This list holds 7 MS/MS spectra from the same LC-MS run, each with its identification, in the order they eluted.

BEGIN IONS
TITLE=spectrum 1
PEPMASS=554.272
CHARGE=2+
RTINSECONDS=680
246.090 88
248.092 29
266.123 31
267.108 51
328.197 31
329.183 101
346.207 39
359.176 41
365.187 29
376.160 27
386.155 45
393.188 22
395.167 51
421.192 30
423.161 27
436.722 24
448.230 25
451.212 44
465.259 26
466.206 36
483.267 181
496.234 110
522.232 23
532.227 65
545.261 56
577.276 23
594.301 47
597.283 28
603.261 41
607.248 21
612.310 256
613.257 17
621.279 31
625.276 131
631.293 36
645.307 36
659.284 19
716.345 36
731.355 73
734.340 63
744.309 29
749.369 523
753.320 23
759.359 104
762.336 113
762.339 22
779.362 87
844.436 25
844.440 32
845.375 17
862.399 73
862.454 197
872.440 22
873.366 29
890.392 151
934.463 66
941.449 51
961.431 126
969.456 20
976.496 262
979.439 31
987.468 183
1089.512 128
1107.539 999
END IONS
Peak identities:
- 346.21: y3
- 483.27: y4
- 612.31: y5
- 749.37: y6
- 862.45: y7
- 976.50: y8
- 246.09: b2
- 359.18: b3
- 496.23: b4
- 625.28: b5
- 762.34: b6
- 890.39: b7
- 961.43: b8
- 328.20: y3-H2O
- 329.18: y3-NH3
- 465.26: y4-H2O
- 594.30: y5-H2O
- 731.36: y6-H2O
- 844.44: y7-H2O
- 873.37: b7-NH3
- 597.28: a5
- 734.34: a6
- 862.40: a7
- 1107.54: prec
- 266.12: HQ internal
- 267.11: HE internal
- 395.17: EHQ internal
- 466.21: EHQA internal
- 532.23: HEHQ internal
Peptide matches:
  MNIHEHQAK | 99%

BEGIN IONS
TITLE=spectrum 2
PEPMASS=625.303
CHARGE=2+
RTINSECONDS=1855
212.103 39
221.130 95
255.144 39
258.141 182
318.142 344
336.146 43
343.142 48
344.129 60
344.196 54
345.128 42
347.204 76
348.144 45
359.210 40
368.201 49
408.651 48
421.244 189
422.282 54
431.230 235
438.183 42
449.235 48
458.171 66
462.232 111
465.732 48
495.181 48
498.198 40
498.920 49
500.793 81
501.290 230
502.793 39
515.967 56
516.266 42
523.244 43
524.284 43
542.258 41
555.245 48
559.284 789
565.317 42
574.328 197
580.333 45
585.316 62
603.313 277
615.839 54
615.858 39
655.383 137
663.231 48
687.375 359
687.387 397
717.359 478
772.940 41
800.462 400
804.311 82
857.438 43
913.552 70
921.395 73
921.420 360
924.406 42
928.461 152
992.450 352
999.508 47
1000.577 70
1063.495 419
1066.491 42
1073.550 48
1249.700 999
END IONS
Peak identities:
- 603.31: y5
- 717.36: y6
- 921.42: y8
- 992.45: y9
- 1063.50: y10
- 258.14: b3
- 585.32: y5-H2O
- 523.24: y10-H2O²⁺
- 343.14: NPM internal
- 344.13: PMD internal
- 458.17: NPMD internal
Peptide matches:
  SVAAGM[Oxidation]NPMDLK | 90%
Apparently also in the isolation window: TFSIIKPDATR (2+), giving y3 347.20, b4 449.24, y4 462.23, y5 559.28, y6 687.38, y7 800.46, y9 1000.58

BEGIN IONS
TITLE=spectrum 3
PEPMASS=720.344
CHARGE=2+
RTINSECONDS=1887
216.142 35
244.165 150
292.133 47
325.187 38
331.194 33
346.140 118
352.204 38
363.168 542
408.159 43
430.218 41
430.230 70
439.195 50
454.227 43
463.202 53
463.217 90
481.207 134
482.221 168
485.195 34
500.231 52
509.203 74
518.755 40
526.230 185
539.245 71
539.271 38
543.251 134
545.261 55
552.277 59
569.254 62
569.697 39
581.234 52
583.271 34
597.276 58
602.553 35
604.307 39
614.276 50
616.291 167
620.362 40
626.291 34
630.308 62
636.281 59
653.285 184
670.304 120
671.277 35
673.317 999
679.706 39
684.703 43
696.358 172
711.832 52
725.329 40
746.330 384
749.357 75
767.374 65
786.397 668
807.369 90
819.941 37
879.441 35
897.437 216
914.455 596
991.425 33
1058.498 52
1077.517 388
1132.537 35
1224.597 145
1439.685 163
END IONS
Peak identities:
- 244.17: y2
- 430.23: y4
- 545.26: y5
- 616.29: y6
- 673.32: y7
- 786.40: y8
- 914.46: y9
- 1077.52: y10
- 539.27: y10²⁺
- 1224.60: y11
- 363.17: b3
- 526.23: b4
- 767.37: b6
- 897.44: y9-NH3
- 346.14: b3-NH3
- 509.20: b4-NH3
- 636.28: b5-H2O
- 749.36: b6-H2O
- 807.37: b7-NH3
- 711.83: prec-NH3²⁺
- 1439.69: prec
- 439.20: FYQ internal
Peptide matches:
  TNFYQLGADGEPK | 99%

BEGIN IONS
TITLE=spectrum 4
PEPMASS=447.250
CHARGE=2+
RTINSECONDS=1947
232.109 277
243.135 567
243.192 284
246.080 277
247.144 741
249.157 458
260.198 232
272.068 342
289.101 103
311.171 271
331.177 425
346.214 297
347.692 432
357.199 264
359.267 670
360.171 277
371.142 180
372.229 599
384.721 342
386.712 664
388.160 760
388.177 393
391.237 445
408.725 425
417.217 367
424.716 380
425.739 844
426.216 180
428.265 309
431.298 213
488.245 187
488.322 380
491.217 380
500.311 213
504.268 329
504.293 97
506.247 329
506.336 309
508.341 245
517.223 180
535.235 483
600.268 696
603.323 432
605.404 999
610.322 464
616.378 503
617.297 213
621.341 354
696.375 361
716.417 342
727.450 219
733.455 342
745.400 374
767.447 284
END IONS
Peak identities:
- 260.20: y2
- 359.27: y3
- 506.34: y4
- 605.40: y5
- 289.10: b2
- 535.24: b4
- 488.32: y4-H2O
- 272.07: b2-NH3
- 371.14: b3-NH3
- 517.22: b4-H2O
- 360.17: a3
- 346.21: VFV internal
Peptide matches:
  C[Carbamidomethyl]QVFVLK | 99%

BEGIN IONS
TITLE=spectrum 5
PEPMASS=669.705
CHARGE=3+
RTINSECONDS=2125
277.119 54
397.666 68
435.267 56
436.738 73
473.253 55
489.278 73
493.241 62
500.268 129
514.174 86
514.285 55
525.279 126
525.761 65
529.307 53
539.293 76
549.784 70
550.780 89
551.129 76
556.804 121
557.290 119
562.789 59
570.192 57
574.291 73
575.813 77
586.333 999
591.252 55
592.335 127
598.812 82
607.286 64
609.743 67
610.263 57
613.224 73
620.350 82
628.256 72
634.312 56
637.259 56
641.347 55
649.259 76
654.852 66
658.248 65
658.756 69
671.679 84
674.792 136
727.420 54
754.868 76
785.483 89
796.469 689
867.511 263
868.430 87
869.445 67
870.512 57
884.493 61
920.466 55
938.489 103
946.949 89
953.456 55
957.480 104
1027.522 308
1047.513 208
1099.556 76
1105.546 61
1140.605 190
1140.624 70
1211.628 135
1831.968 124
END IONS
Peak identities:
- 489.28: y4
- 586.33: y5
- 796.47: y7
- 867.51: y8
- 1027.52: b9
- 1140.61: b10
- 654.85: b12²⁺
Peptide matches:
  IADDKHLYALAPIPSQVR | 90%

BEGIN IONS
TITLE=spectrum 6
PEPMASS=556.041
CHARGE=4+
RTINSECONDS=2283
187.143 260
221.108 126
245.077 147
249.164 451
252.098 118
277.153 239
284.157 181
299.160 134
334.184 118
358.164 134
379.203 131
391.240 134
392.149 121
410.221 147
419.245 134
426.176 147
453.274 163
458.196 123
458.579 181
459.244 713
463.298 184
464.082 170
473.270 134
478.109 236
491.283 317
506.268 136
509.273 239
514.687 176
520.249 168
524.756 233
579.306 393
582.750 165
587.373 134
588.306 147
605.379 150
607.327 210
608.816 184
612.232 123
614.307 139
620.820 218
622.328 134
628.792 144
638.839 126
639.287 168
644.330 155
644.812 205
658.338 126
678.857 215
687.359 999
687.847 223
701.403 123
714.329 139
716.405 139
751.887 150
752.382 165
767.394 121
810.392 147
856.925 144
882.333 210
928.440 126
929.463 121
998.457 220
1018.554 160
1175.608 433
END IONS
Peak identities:
- 767.39: y6
- 509.27: y8²⁺
- 1175.61: y10
- 588.31: y10²⁺
- 638.84: y11²⁺
- 687.36: y12²⁺
- 458.58: y12³⁺
- 751.89: y13²⁺
- 491.28: b4
- 579.31: y10-H2O²⁺
- 473.27: b4-H2O
- 856.93: b15-H2O²⁺
- 187.14: a2
- 358.16: LDE internal
- 392.15: FED internal
- 752.38: y13²⁺ M+1
Peptide matches:
  TLYILDEPTTGLHFEDTKK | 90%

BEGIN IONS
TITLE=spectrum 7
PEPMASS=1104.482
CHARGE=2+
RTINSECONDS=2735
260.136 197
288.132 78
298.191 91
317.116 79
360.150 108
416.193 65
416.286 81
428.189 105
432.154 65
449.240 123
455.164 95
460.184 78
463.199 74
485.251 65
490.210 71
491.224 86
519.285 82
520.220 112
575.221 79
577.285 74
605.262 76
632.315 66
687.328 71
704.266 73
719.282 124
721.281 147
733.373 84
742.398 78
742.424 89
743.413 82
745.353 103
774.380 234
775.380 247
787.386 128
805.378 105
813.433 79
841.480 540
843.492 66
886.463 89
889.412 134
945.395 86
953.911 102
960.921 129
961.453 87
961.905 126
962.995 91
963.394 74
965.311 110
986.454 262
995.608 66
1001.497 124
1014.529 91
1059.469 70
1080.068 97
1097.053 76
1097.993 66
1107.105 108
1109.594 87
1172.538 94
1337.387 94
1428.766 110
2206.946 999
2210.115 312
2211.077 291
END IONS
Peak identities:
- 485.25: y3
- 632.32: y4
- 1001.50: y8
- 745.35: y12²⁺
- 960.92: y16²⁺
- 288.13: b2
- 416.19: b3
- 719.28: b6
- 963.39: b8
- 945.40: b8-H2O
- 260.14: a2
Peptide matches:
  TWQGMDPFEDQSGPFYFR | 90%

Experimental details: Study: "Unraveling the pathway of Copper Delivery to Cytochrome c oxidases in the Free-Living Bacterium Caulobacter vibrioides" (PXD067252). Material from Caulobacter vibrioides NA1000 was analysed. Digestion enzyme: trypsin. Instrument = timsTOF Pro.